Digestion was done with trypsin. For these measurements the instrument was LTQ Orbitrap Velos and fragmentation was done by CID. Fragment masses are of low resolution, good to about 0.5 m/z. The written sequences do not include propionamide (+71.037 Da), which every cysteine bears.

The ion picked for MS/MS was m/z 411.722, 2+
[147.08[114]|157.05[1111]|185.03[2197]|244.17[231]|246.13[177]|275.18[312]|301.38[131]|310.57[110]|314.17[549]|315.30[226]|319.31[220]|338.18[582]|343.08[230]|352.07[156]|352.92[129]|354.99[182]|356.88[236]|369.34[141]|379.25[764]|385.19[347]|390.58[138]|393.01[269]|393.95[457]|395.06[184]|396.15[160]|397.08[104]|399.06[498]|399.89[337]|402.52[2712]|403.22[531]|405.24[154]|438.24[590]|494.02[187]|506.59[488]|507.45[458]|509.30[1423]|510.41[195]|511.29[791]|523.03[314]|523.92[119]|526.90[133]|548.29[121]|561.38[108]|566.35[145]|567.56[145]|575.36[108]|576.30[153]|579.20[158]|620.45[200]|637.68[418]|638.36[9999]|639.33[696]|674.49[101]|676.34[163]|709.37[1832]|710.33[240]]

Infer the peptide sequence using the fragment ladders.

Neutral mass 821.429 Da (precursor m/z 411.722, 2+).

y-ion ladder, read starting at the C-terminus, from H2O plus a proton (19.018):
y ion 275.18: +256.16 = a gap consistent with K/Q + K/Q
y ion 438.24: +163.06 = Y
y ion 509.30: +71.06 = A
y ion 638.36: +129.06 = E
y ion 709.37: +71.01 = A
Remainder from the last y ion to MH+: 113.07 = L/I

From a start of one proton (1.007), the b ions read from the N-terminal end:
b2 185.03: +184.02 = a mass that would fit A + L/I, or P + S
b3 314.17: +129.14 = E
b4 385.19: +71.02 = A

These singly charged ions give only part of the sequence: LAEAY<gap 256.16>. Mass does not tell L from I, so L stands for either.

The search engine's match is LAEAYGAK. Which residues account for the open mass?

256.16 Da is GAK, whose residues add up to 256.154.
Total: 821.428 Da calculated, 821.429 Da from the precursor.

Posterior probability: 99%
Peak assignments:
m/z 157.05: a2
m/z 185.03: b2
m/z 275.18: y3
m/z 314.17: b3
m/z 385.19: b4
m/z 402.52: parent-H2O(2+)
m/z 438.24: y4
m/z 509.30: y5
m/z 510.41: y5 iso1
m/z 638.36: y6
m/z 639.33: y6 iso1
m/z 709.37: y7
m/z 710.33: y7 iso1